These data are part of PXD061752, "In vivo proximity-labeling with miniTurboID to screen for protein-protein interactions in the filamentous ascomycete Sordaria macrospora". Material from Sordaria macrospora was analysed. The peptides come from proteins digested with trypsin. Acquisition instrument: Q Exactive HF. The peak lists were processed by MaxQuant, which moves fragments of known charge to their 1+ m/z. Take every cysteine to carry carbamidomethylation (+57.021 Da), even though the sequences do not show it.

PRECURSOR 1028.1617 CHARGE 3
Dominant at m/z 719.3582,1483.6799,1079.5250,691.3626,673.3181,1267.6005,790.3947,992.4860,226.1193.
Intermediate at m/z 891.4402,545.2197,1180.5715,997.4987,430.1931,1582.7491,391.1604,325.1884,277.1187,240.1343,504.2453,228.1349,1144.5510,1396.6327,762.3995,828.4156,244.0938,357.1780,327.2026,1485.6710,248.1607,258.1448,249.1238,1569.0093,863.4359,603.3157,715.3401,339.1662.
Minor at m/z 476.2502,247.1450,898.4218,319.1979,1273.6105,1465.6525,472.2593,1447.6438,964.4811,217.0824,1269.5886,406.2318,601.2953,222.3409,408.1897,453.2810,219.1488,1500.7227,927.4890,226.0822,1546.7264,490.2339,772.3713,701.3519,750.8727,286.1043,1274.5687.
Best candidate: KEGDDKPQVFENIVSESTSTTAPTS[Formyl]SATK
Match probability: 0.50
Competing matches: KEGDDKPQVFENIVSESTSTTAPT[Formyl]SSATK, 0.25; KEGDDKPQVFENIVSESTSTTAPTSS[Formyl]ATK, 0.05
From protein: Uncharacterized protein (SMACR_01282, A0A8S8ZXI4); Residues: 585-613; Protein's organism: Sordaria macrospora; Observed mass: 3081.463 Da
Matched peaks (best match): [(217.0824, "SE internal"), (219.1488, "VF-CO internal"), (226.0822, "EN-H2O internal"), (226.1193, "PQ internal"), (228.1349, "QV internal"), (240.1343, "b2-H2O+"), (244.0938, "EN internal"), (247.1450, "VF internal"), (248.1607, "y2+"), (249.1238, "FE-CO internal"), (258.1448, "b2+"), (277.1187, "FE internal"), (319.1979, "y3+"), (325.1884, "PQV internal"), (327.2026, "NIV internal"), (339.1662, "ENI-H2O internal"), (357.1780, "ENI internal"), (391.1604, "FEN internal"), (406.2318, "y4+"), (430.1931, "b4+"), (453.2810, "KPQV internal"), (472.2593, "PQVF internal"), (490.2339, "VFEN internal"), (504.2453, "QVFE internal"), (545.2197, "b5+"), (601.2953, "PQVFE internal"), (673.3181, "b6+"), (701.3519, "y7-H2O+"), (715.3401, "PQVFEN internal"), (719.3582, "y7+"), (750.8727, "b13++"), (790.3947, "y8+"), (891.4402, "y9+"), (898.4218, "b8+"), (992.4860, "y10+"), (997.4987, "b9+"), (1079.5250, "y11+"), (1144.5510, "b10+"), (1180.5715, "y12+"), (1267.6005, "y13+"), (1273.6105, "b11+"), (1396.6327, "y14+"), (1465.6525, "y15-H2O+"), (1483.6799, "y15+"), (1500.7227, "b13+"), (1582.7491, "y16+")]